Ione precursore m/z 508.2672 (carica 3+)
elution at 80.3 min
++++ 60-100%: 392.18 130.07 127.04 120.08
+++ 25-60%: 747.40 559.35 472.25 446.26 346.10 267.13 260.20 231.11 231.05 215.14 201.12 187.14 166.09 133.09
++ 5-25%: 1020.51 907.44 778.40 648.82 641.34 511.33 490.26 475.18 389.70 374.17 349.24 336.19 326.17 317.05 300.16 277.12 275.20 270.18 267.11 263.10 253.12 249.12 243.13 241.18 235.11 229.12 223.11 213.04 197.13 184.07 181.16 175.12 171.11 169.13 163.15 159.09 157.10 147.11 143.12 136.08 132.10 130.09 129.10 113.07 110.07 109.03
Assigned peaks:
mz,ion
147.11,y(1) +K
260.20,y(2) +I
446.26,y(4) +AD
559.35,y(5) +I
747.40,y(7) +GM
215.14,b(2) +TI
129.10,y(1)-H2O
130.09,y(1)-NH3
197.13,b(2)-H2O
187.14,a(2)
300.16,internal IAD
120.08,imm(F)
Proposed sequence: TIGLDFEGMIADIK
Estimated confidence: 90%
Mods: none
Formula: C68H111N15O22S
Intensity explained: 26%
Measured neutral mass: 1521.780 Da
Residues the ladder does not order: T1-I2, G3-E7, G8-M9, A11-D12

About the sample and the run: Experimental condition: organism: Arabidopsis thaliana; strain: Columbia; material: leaf apoplastic fluid; genotype: wild type; extract: Lys-C/trypsin digest. Cleavage enzyme: trypsin. Data were collected with HCD fragmentation on Q Exactive.